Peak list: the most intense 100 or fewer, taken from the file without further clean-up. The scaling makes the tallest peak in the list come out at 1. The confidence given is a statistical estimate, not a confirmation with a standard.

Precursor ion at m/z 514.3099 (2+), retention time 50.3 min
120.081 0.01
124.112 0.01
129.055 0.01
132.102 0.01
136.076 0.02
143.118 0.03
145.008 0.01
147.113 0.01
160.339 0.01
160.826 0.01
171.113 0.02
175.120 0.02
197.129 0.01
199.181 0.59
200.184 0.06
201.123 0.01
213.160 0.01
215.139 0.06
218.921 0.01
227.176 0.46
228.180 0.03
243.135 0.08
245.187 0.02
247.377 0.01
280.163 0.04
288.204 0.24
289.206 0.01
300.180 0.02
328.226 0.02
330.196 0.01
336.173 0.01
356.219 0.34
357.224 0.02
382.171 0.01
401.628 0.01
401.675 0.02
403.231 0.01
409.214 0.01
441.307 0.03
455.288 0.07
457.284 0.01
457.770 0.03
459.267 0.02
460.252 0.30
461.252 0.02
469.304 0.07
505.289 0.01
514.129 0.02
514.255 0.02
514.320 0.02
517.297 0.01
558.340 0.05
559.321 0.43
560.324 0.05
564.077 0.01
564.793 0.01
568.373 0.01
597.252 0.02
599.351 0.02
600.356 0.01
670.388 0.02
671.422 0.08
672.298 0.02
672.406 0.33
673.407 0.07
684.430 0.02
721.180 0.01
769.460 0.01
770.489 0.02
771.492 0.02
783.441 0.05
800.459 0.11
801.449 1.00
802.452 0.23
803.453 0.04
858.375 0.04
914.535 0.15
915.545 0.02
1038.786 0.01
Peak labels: 175.120 (y1) | 288.204 (y2) | 403.231 (y3) | 460.252 (y4) | 559.321 (y5) | 280.163 (y5^2+) | 672.406 (y6) | 801.449 (y7) | 914.535 (y8) | 457.770 (y8^2+) | 227.176 (b2) | 356.219 (b3) | 469.304 (b4) | 568.373 (b5) | 783.441 (y7-H2O) | 199.181 (a2) | 328.226 (a3) | 441.307 (a4) | 213.160 (int. IV) | 215.139 (int. LE-CO) | 243.135 (int. LE) | 455.288 (int. LEIV) | 200.184 (a2 13C) | 228.180 (b2 13C) | 289.206 (y2 13C) | 357.224 (b3 13C) | 461.252 (y4 13C) | 560.324 (y5 13C) | 673.407 (y6 13C) | 802.452 (y7 13C) | 803.453 (y7 13C2) | 915.545 (y8 13C)
Call: ILEIVGN(deam)IR 0.99
Chemical formula: C46H82N12O14 | Mass error: -2.0 ppm | Source protein: Coiled-coil domain-containing protein 22 (CCDC22, O60826) | Organism: Homo sapiens | Order taken from the database: none

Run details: Origin (species): Homo sapiens. Digestion protease: trypsin. These are HCD spectra.